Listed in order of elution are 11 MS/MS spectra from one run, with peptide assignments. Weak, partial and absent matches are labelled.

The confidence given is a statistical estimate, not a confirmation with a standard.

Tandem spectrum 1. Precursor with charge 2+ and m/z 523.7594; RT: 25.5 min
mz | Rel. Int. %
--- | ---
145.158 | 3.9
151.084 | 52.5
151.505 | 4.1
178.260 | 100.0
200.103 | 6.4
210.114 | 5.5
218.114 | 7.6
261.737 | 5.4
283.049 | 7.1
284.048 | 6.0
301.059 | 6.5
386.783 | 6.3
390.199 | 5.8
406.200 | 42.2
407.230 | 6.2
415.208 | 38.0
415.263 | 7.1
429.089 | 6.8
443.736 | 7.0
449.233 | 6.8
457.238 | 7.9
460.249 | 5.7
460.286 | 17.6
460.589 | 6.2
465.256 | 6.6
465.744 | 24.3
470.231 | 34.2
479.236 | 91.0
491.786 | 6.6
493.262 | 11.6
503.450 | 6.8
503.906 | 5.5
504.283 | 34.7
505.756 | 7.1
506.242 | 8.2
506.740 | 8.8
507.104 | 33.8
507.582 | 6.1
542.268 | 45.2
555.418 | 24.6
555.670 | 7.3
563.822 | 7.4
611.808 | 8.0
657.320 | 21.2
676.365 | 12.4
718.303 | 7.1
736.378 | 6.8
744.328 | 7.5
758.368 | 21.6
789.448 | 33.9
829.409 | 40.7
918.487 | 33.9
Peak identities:
- 218.114: y2 +QA
- 390.199: y4 +TA
- 657.320: b5
- 758.368: b6 +T
- 829.409: b7 +A
- 415.208: b7 2+
- 479.236: b8 2+ +Q
- 200.103: y2-H2O
- 406.200: b7-H2O 2+
- 470.231: b8-H2O 2+
Likeliest peptide: REEIETAQA (prob. 65%)
Measured neutral mass: 1045.504 Da

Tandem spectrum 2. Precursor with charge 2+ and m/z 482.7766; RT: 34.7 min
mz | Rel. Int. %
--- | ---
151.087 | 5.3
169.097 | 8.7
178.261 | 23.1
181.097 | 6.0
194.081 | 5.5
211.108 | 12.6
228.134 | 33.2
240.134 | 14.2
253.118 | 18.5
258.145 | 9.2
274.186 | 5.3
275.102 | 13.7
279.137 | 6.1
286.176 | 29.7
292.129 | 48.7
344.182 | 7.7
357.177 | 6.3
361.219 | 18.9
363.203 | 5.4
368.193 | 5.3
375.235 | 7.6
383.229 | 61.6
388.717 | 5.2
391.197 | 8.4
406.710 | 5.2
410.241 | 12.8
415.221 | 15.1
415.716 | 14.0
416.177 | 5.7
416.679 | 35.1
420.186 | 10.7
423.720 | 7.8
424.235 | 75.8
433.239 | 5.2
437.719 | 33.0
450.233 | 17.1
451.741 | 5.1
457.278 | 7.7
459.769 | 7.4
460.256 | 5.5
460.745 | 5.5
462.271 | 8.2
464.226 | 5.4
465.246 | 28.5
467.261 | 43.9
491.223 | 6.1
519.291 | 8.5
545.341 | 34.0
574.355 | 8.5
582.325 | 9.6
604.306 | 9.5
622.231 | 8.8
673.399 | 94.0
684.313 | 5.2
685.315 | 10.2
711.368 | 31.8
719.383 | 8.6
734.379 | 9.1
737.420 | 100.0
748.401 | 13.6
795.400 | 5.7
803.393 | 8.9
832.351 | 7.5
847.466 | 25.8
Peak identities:
- 574.355: y5
- 737.420: y6 +Y
- 433.239: y7 2+ +Q
- 228.134: b2 +VQ
- 391.197: b3 +Y
- 519.291: b4 +K
- 748.401: b6 +TQ
- 847.466: b7 +V
- 424.235: b7 2+
- 211.108: b2-NH3
- 363.203: a3
- 457.278: internal KTQV
Likeliest peptide: VQYKTQVV (prob. 95%)
Molecular formula: C44H73N11O13
Explained intensity: 27%
Protein's organism: Homo sapiens
Measured neutral mass: 963.539 Da
Another precursor seems to contribute: YQQALSRV [z=2] - y2 274.186, b2 292.129, y3 361.219, b3 420.186, b4 491.223, y5 545.341, b5 604.306, y6 673.399

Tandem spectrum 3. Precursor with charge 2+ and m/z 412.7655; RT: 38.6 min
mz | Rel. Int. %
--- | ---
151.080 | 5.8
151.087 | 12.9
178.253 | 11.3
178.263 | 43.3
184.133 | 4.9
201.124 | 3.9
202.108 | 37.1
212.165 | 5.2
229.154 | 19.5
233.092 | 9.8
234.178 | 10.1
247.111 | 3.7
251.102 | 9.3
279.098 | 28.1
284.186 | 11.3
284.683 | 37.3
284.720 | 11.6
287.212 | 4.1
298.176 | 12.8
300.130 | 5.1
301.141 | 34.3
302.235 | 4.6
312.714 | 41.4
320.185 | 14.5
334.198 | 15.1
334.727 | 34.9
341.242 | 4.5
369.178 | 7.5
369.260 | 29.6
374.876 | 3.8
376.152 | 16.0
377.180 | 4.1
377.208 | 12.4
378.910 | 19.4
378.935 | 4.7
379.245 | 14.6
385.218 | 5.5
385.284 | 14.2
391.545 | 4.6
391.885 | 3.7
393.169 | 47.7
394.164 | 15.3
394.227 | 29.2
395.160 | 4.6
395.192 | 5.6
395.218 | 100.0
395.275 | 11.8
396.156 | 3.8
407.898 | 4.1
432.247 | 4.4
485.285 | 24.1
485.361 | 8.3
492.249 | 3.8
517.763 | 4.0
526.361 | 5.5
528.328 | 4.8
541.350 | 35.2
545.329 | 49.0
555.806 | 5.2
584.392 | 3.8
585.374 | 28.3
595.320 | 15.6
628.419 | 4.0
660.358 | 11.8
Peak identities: none made
Likeliest peptide: not identified
Measured neutral mass: 823.516 Da

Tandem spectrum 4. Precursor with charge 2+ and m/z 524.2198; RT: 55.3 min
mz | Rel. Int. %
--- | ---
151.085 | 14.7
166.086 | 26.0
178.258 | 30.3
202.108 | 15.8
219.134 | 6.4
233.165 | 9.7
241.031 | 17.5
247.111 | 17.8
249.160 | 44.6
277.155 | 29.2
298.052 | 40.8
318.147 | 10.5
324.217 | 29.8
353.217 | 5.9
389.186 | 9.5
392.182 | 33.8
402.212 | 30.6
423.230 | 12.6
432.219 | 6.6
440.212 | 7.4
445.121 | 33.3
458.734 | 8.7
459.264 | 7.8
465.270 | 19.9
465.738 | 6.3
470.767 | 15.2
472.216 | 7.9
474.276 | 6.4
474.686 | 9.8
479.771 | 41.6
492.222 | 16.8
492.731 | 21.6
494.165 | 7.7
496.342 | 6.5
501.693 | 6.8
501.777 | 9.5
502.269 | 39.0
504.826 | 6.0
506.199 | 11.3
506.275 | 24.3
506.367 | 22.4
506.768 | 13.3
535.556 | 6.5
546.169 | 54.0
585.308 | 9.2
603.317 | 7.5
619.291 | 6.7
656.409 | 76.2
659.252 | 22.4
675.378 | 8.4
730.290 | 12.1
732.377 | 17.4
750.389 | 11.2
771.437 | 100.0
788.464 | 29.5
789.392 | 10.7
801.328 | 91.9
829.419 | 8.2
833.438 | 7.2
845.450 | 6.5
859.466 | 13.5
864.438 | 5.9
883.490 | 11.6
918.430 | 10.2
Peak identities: none made
Likeliest peptide: unassigned
Measured neutral mass: 1046.425 Da

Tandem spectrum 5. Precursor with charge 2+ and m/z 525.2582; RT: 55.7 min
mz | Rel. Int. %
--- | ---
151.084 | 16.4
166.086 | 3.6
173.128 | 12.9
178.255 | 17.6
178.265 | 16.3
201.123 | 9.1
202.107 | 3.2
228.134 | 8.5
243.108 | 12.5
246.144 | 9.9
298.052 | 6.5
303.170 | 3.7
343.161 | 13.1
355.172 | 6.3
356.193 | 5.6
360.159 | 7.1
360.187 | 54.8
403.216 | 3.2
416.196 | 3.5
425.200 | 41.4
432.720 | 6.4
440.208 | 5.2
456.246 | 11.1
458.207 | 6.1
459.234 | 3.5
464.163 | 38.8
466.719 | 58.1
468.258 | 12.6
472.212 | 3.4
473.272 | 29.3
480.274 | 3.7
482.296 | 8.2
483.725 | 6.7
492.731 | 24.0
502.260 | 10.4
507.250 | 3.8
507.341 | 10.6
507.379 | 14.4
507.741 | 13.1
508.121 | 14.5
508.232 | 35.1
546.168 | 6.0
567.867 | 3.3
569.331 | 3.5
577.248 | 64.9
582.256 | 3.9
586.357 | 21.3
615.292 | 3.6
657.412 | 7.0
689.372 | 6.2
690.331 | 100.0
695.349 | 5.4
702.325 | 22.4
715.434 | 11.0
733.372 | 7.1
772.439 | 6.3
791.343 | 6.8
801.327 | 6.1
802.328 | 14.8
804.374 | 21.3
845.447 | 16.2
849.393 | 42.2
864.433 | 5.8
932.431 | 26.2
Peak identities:
- 355.172: y3 +HQA
- 468.258: y4 +L
- 615.292: y5 +M[+15.9949]
- 702.325: y6 +S
- 849.393: y7 +F
- 425.200: y7 2+
- 201.123: b2 +SL
- 582.256: b5 +FSM[+15.9949]
- 695.349: b6 +L
- 416.196: y7-H2O 2+
- 173.128: a2
Likeliest peptide: SLFSM[+15.9949]LHQA (prob. 85%)
Molecular formula: C46H72N12O14S
Explained intensity: 17%
Protein's organism: Homo sapiens
Measured neutral mass: 1048.502 Da

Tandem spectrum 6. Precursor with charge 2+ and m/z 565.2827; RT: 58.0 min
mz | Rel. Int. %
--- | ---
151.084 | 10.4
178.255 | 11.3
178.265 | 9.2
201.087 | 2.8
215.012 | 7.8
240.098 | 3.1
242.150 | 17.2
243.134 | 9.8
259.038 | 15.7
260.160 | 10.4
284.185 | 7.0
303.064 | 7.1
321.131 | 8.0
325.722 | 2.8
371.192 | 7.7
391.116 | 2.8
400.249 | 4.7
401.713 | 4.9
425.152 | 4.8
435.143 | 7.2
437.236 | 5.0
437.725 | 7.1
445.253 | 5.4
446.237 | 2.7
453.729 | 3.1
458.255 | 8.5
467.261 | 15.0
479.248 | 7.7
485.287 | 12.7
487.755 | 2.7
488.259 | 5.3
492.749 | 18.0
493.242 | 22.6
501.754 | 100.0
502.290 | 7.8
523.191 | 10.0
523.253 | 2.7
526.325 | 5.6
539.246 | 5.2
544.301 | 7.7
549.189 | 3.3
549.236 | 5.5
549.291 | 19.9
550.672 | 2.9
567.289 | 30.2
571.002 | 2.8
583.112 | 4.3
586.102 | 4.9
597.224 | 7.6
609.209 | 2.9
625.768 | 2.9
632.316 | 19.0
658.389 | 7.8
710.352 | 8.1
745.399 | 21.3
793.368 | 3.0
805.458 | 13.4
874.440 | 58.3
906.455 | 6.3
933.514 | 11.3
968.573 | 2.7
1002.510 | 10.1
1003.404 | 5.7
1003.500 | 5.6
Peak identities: none made
Likeliest peptide: unassigned
Measured neutral mass: 1128.551 Da

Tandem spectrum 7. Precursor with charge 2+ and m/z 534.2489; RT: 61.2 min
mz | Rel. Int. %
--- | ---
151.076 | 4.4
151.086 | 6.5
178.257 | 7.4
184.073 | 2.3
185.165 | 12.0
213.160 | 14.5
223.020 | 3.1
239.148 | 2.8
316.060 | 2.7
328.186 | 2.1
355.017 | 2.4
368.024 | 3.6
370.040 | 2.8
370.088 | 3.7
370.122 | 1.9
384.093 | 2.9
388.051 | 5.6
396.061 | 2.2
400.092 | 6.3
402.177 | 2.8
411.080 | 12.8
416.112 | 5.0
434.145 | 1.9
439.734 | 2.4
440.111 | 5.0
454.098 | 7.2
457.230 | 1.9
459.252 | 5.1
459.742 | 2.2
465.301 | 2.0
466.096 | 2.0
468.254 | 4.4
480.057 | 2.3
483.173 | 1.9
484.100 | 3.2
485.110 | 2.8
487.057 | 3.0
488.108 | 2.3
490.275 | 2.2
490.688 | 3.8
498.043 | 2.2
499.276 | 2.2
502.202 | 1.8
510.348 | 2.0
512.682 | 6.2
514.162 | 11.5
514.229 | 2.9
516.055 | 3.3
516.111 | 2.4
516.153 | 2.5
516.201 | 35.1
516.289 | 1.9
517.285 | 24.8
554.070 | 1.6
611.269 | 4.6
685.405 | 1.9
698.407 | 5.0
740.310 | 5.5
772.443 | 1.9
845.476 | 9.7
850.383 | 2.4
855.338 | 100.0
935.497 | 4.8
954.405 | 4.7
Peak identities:
- 611.269: y5
- 740.310: y6 +E
- 855.338: y7 +D
- 954.405: y8 +V
- 213.160: b2 +LV
- 328.186: b3 +D
- 457.230: b4 +E
- 185.165: a2
Likeliest peptide: LVDESDLYN (prob. 70%)
Measured neutral mass: 1066.483 Da

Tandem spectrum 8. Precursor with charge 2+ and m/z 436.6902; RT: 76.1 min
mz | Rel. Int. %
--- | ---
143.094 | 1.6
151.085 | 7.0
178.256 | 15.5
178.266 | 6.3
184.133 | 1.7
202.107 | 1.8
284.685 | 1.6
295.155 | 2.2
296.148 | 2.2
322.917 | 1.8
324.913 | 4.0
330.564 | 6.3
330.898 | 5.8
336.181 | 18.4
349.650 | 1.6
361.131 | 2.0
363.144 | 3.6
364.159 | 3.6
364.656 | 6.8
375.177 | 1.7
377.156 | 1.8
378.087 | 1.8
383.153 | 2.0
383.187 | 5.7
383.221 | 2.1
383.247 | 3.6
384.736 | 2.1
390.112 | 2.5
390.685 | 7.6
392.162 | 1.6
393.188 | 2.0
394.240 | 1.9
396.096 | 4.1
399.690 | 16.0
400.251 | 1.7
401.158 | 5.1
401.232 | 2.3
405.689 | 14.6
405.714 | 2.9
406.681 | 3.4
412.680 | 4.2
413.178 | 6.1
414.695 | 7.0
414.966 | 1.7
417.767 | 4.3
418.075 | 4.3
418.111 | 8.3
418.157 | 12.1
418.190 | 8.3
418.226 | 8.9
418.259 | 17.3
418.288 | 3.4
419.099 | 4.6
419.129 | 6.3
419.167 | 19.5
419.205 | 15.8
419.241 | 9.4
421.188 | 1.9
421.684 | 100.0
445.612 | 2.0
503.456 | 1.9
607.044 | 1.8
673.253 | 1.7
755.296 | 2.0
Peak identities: none made
Likeliest peptide: no confident match
Measured neutral mass: 871.366 Da

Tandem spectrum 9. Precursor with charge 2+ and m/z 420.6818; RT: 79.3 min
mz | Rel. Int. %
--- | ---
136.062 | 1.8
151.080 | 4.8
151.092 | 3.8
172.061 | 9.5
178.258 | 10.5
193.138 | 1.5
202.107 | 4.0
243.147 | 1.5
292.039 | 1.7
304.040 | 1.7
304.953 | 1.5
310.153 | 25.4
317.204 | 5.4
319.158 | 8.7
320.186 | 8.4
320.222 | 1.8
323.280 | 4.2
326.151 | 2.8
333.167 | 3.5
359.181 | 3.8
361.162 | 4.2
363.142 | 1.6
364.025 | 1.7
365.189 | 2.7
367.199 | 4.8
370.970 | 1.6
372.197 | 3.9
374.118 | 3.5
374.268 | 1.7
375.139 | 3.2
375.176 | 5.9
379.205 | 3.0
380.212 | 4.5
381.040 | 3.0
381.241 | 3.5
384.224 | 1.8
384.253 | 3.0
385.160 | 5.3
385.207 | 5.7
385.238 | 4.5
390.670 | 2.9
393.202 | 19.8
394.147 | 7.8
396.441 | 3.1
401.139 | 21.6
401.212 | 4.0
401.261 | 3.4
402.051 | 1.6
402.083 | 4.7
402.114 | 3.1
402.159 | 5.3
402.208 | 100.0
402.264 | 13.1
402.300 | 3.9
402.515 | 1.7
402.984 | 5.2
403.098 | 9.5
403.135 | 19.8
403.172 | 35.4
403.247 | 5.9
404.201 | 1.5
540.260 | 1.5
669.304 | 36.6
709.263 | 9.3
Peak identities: none made
Likeliest peptide: none found
Measured neutral mass: 839.349 Da

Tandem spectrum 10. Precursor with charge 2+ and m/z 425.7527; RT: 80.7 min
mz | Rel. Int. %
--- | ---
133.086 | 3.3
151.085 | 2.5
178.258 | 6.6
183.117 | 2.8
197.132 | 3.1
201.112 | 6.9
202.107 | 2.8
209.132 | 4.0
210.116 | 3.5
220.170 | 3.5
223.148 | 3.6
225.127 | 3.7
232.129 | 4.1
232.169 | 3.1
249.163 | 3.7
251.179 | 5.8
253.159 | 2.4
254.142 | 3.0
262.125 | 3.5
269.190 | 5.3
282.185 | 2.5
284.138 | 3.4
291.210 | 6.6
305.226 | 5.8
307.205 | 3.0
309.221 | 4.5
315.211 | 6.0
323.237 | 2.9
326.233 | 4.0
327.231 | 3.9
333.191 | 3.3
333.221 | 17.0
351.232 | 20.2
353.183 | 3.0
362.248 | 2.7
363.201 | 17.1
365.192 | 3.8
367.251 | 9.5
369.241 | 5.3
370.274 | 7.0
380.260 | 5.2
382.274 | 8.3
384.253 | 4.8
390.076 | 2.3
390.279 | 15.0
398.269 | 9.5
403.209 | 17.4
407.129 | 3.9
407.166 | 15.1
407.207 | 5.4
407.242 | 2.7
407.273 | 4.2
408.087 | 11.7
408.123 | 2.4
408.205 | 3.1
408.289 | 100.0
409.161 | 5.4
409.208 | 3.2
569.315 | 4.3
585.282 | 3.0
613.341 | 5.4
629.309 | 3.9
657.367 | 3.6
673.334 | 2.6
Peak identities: none made
Likeliest peptide: none found
Measured neutral mass: 849.491 Da

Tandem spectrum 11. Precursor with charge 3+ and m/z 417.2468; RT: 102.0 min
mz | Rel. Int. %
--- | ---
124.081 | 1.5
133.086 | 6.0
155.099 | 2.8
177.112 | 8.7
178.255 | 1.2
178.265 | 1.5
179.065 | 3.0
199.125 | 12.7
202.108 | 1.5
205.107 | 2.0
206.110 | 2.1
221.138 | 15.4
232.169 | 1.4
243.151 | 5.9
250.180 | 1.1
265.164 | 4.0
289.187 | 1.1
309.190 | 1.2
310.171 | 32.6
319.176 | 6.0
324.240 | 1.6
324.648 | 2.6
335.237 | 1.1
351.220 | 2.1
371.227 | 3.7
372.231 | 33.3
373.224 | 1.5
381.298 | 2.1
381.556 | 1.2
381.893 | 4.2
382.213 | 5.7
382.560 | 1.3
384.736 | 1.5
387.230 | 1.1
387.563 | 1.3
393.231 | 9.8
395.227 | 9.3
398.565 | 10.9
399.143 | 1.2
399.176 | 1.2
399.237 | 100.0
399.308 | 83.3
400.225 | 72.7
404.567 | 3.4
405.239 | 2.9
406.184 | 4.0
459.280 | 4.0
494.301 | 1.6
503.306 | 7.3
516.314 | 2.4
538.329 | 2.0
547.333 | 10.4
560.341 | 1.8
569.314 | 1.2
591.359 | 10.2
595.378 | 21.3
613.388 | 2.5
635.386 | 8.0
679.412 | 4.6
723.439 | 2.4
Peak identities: none made
Likeliest peptide: not identified
Measured neutral mass: 1248.719 Da

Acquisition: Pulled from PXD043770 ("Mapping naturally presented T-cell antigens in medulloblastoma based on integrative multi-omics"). This sample is of Homo sapiens origin. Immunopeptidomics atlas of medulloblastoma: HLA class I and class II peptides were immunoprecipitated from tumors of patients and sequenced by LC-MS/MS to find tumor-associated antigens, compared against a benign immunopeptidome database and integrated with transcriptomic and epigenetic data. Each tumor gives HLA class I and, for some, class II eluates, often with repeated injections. Experimental condition: material: brain tumor tissue; clinical group: medulloblastoma; extract: HLA class I immunoprecipitation (W6/32). Digestion: none; peptides measured without protease treatment. Mass spectrometer Orbitrap Fusion Lumos, fragmentation CID.